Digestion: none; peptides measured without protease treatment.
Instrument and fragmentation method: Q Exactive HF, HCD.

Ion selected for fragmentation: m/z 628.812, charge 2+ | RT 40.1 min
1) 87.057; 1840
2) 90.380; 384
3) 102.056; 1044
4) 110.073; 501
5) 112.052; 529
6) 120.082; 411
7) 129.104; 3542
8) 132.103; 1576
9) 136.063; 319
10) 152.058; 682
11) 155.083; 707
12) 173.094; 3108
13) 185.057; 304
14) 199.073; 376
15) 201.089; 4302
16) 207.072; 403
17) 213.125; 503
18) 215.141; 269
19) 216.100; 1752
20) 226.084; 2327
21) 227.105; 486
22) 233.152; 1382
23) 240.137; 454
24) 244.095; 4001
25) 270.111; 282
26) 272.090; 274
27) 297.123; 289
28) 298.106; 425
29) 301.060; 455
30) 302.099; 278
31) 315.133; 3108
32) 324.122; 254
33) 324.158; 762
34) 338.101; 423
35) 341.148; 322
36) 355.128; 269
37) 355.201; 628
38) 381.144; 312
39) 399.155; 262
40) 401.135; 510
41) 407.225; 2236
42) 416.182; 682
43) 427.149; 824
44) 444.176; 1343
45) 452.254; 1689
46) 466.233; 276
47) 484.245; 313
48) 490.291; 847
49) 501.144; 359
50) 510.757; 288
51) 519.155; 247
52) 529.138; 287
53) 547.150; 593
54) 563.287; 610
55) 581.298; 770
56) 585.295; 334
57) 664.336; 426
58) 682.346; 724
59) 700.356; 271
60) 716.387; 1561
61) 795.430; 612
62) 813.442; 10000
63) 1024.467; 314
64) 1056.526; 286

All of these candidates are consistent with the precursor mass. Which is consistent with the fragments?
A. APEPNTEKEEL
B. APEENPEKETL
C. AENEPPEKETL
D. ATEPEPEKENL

The peptide is AENEPPEKETL (C). b and y ions matched: 2 for A, 5 for B, 11 for C and 2 for D.

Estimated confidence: 0.99
Explained peaks:
y7	813.442
b2	201.089
internal-EN	244.095
a2	173.094
b3	315.133
internal-EN-H2O	226.084
y7^2	407.225
imm(N)	87.057
internal-EN-CO	216.100
internal-PPEK	452.254
y1	132.103
y6	716.387
y2	233.152
b4	444.176
imm(E)	102.056
y4	490.291
b4-NH3	427.149
internal-PPEKE	581.298
internal-EPP	324.158
internal-PPEKET	682.346
a4	416.182
internal-PEK	355.201
y7-H2O	795.430
internal-EP	227.105
b3-NH3	298.106
internal-PEKET	585.295
internal-NEP	341.148
b9	1024.467
internal-PEKE	484.245
b3-H2O	297.123
y9	1056.526
y2-H2O	215.141